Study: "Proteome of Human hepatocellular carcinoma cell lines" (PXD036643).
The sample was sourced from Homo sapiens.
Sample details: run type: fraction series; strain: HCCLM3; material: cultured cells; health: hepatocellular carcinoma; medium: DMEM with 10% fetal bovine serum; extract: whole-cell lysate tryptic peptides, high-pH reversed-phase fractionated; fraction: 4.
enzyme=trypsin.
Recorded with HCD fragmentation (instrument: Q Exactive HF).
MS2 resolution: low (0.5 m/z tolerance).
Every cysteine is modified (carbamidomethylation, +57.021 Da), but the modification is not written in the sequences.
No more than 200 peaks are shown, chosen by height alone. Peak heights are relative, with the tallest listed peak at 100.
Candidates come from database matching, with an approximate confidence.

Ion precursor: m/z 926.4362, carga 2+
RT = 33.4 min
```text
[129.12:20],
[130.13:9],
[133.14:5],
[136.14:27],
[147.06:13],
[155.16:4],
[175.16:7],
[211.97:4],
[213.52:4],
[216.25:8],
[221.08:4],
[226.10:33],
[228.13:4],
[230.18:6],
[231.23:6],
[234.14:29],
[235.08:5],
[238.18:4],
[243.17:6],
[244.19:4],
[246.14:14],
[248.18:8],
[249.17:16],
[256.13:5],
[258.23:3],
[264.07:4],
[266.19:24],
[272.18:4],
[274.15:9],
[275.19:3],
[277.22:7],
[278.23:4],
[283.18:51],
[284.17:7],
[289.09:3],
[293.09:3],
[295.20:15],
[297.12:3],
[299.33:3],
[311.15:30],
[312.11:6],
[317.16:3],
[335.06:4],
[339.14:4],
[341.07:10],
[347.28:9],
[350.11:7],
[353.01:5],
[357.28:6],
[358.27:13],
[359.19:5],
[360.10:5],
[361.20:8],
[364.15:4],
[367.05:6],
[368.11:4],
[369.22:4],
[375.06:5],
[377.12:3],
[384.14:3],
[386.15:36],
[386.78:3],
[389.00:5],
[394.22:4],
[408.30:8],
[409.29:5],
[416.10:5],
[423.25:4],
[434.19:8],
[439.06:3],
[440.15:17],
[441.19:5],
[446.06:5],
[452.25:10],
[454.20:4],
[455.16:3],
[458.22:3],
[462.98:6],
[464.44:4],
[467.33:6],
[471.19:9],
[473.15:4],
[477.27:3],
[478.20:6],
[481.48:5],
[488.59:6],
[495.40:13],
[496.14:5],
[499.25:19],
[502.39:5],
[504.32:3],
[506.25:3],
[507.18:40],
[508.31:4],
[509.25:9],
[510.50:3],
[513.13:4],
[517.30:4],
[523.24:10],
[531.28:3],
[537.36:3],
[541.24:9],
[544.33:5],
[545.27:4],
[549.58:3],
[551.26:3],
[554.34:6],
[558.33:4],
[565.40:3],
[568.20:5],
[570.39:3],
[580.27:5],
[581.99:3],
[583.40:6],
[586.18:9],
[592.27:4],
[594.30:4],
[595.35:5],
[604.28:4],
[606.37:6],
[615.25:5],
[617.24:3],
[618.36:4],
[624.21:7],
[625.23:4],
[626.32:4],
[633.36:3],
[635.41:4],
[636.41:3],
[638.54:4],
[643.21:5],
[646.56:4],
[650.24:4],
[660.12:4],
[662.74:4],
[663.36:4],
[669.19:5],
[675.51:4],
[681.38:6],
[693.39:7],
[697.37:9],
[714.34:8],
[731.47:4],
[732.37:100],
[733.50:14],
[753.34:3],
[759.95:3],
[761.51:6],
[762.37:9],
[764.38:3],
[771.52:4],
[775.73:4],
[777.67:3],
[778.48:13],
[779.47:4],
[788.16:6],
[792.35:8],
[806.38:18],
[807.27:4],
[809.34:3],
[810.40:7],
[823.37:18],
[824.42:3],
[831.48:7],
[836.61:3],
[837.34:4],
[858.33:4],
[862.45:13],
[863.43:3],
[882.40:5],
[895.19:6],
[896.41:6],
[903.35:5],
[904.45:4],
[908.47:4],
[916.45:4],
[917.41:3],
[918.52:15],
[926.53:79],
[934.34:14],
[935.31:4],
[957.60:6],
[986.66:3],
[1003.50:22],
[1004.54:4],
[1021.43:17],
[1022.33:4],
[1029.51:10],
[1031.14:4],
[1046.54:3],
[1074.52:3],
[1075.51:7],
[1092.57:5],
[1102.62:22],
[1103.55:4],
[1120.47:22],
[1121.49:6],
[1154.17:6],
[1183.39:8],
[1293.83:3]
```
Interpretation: YFETQHQSVPQCLSK
How sure: 0.99
PTMs: only the fixed ones
Elemental formula: C81H122N22O26S
Cleavages seen: 12 of 14
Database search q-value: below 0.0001
Protein: Vezatin (VEZT, Q9HBM0)
Location: 401-415
Observed mass: 1850.858 Da
Ion assignments: 129.12 y1-H2O, 147.06 y1, 234.14 y2, 283.18 a2, 293.09 b2-H2O, 311.15 b2, 347.28 y3, 440.15 b3, 441.19 b3 iso1, 507.18 y4, 508.31 y4 iso1, 523.24 b4-H2O, 541.24 b4, 669.19 b5, 714.34 y6-H2O, 732.37 y6, 733.50 y6 iso1, 806.38 b6, 807.27 b6 iso1, 831.48 y7, 918.52 y8, 934.34 b7, 935.31 b7 iso1, 1003.50 b8-H2O, 1004.54 b8-H2O iso1, 1021.43 b8, 1022.33 b8 iso1, 1029.51 y9-NH3, 1046.54 y9, 1120.47 b9, 1121.49 b9 iso1